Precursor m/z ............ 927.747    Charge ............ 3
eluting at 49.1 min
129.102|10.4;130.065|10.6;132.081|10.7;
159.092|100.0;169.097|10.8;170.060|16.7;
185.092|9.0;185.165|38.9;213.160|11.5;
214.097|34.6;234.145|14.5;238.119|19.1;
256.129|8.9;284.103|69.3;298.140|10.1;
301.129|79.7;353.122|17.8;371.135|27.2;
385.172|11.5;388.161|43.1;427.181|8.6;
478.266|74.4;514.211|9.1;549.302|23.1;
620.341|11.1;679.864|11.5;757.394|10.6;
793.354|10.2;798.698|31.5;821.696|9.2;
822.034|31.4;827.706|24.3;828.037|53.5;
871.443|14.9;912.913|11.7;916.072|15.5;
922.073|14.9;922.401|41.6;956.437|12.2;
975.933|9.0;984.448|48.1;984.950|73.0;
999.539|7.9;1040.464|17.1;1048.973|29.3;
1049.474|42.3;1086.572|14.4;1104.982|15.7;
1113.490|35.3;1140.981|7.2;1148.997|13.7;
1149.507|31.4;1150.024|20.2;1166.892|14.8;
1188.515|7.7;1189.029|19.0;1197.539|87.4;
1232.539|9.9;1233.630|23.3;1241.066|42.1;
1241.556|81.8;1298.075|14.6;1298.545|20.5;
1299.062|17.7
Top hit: WNSPAEEGSSDC[Carbamidomethyl]EVFSKNHAAPFSK (prob. 99%)
Calculated monoisotopic mass: 2780.2137 Da | Bonds covered: 15 of 24 | From protein: Heat shock 70 kDa protein 4 (HSPA4, P34932) | Taxon: Homo sapiens | Residues whose order the peaks leave open: P4-A5, G8-V14, P22-F23, S24-K25
Peaks accounted for: 234.15: y2+; 478.27: y4+; 549.30: y5+; 620.34: y6+; 757.39: y7+; 871.44: y8+; 999.54: y9+; 1086.57: y10+; 1233.63: y11+; 984.45: y18++; 1048.97: y19++; 1113.49: y20++; 1197.54: y22++; 798.70: y22+++; 1241.07: y23++; 827.71: y23+++; 1298.08: y24++; 301.13: b2+; 388.16: b3+; 129.10: y1-H2O+; 975.93: y18-NH3++; 1040.46: y19-NH3++; 1104.98: y20-NH3++; 1189.03: y22-NH3++; 1232.54: y23-NH3++; 284.10: b2-NH3+; 371.14: b3-NH3+; 922.07: p-NH3+++; 169.10: int PA; 185.09: int SP; 238.12: int SPA-H2O; 256.13: int SPA; 298.14: int PAE; 385.17: int SPAE; 427.18: int PAEE; 159.09: immonium W; 828.04: y23+++ 13C; 922.40: p-NH3+++ 13C; 984.95: y18++ 13C; 1049.47: y19++ 13C

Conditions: Source species: Homo sapiens. The sample: extract: whole proteome; method: triplex SILAC (light/medium/heavy), basic reversed-phase fractionation, Q Exactive; silac mix: light DMSO, medium lenalidomide 1 uM, heavy lenalidomide 10 uM; fraction: 02. The peptides result from digestion with trypsin. Fragmentation = HCD.